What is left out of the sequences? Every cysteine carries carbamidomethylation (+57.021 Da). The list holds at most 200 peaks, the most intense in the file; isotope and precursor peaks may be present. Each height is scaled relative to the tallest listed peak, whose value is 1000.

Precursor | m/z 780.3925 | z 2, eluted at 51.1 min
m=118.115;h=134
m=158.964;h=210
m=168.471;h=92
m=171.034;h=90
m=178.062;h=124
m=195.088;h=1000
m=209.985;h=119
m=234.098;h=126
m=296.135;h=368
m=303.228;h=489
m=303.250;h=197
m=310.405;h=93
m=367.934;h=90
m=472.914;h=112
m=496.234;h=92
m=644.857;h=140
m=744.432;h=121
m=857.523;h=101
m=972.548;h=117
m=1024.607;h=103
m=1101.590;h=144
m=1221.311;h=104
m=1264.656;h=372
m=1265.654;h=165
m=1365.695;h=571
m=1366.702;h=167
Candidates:
1. GHTYEDILASINAR	high, 90%
Elemental formula: C67H106N20O23
Calculated mass: 1558.7740 Da
Intensity explained: 57%
Cleavages seen: 6 of 13
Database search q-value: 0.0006
Taxon: Synechocystis sp.
Neutral mass: 1558.770 Da
Annotation: 195.088 = b2; 1365.695 = y12; 1264.656 = y11; 296.135 = b3; 1366.702 = y12 13C; 1265.654 = y11 13C; 1101.590 = y10; 744.432 = y7; 972.548 = y9; 857.523 = y8

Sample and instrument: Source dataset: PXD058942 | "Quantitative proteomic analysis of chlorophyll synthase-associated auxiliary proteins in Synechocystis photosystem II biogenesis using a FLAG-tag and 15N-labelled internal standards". The sample comes from Synechocystis sp. PCC 6803. Conditions of this sample: strain: FLAG-ChlG/ΔchlG/ΔhliC; genotype: FLAG-tagged ChlG, chlG deletion, hliC knockout; material: thylakoid membranes; treatment: high light (300 µmol photons m-2 s-1); time: 2 h high light; medium: BG11; extract: anti-FLAG pulldown of FLAG-ChlG complexes. Cleaved with trypsin. Data acquired on Q Exactive HF.